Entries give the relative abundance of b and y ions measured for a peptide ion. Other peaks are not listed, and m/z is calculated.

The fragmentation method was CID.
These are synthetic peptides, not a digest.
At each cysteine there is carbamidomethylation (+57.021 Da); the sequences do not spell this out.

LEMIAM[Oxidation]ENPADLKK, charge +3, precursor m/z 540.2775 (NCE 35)
243.134	23	b2
374.174	8	b3
393.229	23	y7^2
457.751	3	y8^2
487.258	8	b4
503.319	4	y4
531.268	11	y9^2
558.296	4	b5
566.787	18	y10^2
574.356	1	y5
623.329	16	y11^2
671.409	2	y6
688.849	100	y12^2
705.331	4	b6
736.860	2	b13^2
753.371	17	y13^2
785.452	12	y7
834.374	6	b7
914.494	3	y8

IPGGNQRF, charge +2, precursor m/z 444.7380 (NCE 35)
211.144	2	b2
362.198	5	b7^2
388.196	100	y7^2
678.332	11	y6
775.385	5	y7

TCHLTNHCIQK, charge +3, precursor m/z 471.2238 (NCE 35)
147.113	2	y1
262.086	13	b2
275.171	1	y2
343.176	7	y5^2
388.255	4	y3
399.145	5	b3
400.198	4	y6^2
432.693	7	b7^2
450.721	12	y7^2
507.263	10	y8^2
512.229	4	b4
512.708	5	b8^2
548.286	13	y4
569.250	9	b9^2
575.793	100	y9^2
613.276	2	b5
633.279	23	b10^2
655.808	8	y10^2
685.345	3	y5
727.319	2	b6
799.388	2	y6
900.436	4	y7

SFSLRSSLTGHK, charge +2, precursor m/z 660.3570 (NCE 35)
235.108	2	b2
284.172	6	y2
322.140	4	b3
341.193	10	y3
442.241	12	y4
443.249	4	y8^2
490.264	4	b9^2
499.791	4	y9^2
518.775	4	b10^2
543.307	14	y10^2
555.325	6	y5
587.304	78	b11^2
591.325	16	b5
616.841	8	y11^2
642.357	100	y6
678.357	8	b6
729.389	14	y7
765.389	12	b7
878.473	31	b8
885.490	4	y8
979.521	39	b9
998.574	2	y9
1036.542	80	b10
1085.606	8	y10
1173.601	49	b11

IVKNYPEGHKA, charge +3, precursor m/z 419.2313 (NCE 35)
206.619	3	y4^2
213.160	12	b2
218.150	4	y2
228.152	2	b4^2
319.666	32	y6^2
341.255	5	b3
355.209	5	y3
358.211	9	b6^2
401.198	15	y7^2
412.230	14	y4
455.298	3	b4
458.220	5	y8^2
519.772	6	b9^2
522.267	100	y9^2
541.273	15	y5
571.801	52	y10^2
583.819	48	b10^2
618.361	9	b5
638.326	9	y6
801.389	2	y7
844.456	1	b7
915.432	3	y8